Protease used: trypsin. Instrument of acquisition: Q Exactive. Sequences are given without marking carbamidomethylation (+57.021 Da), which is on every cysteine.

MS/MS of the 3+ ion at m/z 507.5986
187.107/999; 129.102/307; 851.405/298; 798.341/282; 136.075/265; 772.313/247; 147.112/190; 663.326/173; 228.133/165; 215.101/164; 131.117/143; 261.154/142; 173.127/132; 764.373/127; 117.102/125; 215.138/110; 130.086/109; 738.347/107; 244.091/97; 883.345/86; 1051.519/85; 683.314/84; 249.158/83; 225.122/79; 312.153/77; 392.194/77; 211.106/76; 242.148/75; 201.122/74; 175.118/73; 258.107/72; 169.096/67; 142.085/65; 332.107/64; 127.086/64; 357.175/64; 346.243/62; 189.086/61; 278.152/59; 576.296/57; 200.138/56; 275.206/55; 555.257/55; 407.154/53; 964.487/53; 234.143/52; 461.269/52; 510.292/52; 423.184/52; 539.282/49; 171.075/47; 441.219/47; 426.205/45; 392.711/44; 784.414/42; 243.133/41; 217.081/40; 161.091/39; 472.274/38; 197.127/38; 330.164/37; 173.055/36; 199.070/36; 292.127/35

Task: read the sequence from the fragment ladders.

Neutral precursor mass: 1519.774 Da, from m/z 507.5986 at charge 3+.

The y ions, taken from the C-terminus, build up from water plus a proton (19.018):
y1 147.112: +128.094 = K
y2 275.206: +128.094 = K
y3 346.243: +71.037 = A
y4 461.269: +115.026 = D
y5 576.296: +115.027 = D
y6 663.326: +87.030 = S
y7 764.373: +101.047 = T
y8 851.405: +87.032 = S
y9 964.487: +113.082 = L/I
y10 1051.519: +87.032 = S
MH+ exceeds the last y ion by 469.26, corresponding to a gap that this step does not resolve

Reading the b ions from the N-terminus, with a proton (1.007) as the start:
b2 228.133: +227.126 = a gap, perhaps A + R, or L/I + N, or Q + V
b3 357.175: +129.042 = E

From b 357.175, y 1051.519 and the neutral mass: 113.09 = L/I

So far the sequence reads [227.126 Da]ELSLSTSDDAKK, with masses in place of the unread parts. Any L could be I.

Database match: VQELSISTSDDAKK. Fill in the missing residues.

The gap of 227.126 is VQ, calculated 227.127.
Its calculated mass is 1519.773 Da, and the precursor gives 1519.774.

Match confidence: 99%
Identified fragments:
mz,ion
129.102,y1-H2O
130.086,y1-NH3
147.112,y1
200.138,a2
211.106,b2-NH3
228.133,b2
275.206,y2
312.153,internal ELS-H2O
330.164,internal ELS
346.243,y3
357.175,b3
426.205,y8^2
461.269,y4
539.282,b5-H2O
576.296,y5
663.326,y6
764.373,y7
851.405,y8
964.487,y9
1051.519,y10
Probably co-isolated: DVDGAYMNK, 2+, precursor 506.72. Ions: b2 215.101, y2 261.154, y3 392.194, y4 555.257, y6 683.314, y7 798.341